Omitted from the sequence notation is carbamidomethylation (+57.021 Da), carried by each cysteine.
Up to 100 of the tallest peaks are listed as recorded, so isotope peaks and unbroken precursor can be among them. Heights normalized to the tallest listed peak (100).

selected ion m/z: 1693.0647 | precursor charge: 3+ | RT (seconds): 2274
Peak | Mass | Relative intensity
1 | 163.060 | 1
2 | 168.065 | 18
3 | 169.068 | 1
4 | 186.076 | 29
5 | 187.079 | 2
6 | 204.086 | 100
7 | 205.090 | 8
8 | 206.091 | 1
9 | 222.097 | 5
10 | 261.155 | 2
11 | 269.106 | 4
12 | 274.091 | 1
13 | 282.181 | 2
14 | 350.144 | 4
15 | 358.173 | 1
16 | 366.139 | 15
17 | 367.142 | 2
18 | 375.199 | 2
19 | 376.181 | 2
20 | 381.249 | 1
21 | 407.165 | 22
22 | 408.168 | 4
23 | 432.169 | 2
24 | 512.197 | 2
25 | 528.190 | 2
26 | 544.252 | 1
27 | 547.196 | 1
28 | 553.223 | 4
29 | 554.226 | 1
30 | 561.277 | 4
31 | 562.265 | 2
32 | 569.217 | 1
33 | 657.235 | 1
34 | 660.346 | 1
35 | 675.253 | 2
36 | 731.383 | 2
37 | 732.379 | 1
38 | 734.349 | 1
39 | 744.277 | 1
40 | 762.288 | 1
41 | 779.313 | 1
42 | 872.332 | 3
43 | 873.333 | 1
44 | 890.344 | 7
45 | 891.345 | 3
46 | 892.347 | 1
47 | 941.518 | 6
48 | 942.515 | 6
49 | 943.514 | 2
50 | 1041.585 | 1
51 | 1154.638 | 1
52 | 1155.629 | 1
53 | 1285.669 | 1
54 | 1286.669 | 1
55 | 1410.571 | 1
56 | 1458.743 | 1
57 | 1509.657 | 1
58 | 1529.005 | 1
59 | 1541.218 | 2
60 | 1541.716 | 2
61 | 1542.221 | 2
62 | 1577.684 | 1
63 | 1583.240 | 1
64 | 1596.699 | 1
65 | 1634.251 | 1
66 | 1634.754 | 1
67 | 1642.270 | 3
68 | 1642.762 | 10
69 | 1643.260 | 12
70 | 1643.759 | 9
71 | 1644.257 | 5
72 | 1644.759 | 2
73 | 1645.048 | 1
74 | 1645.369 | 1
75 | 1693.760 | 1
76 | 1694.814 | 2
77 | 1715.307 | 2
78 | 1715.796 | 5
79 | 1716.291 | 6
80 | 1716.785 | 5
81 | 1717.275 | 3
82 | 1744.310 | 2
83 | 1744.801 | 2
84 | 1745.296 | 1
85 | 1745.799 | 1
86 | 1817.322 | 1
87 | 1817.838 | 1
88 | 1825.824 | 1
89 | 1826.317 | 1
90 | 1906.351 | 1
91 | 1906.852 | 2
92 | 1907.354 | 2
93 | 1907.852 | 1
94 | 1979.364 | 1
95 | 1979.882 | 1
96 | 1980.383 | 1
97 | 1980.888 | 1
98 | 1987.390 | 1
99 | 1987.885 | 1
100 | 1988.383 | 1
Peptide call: no confident match
Precursor neutral mass: 5076.172 Da

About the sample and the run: The enzyme used for digestion was trypsin. The fragmentation method was HCD.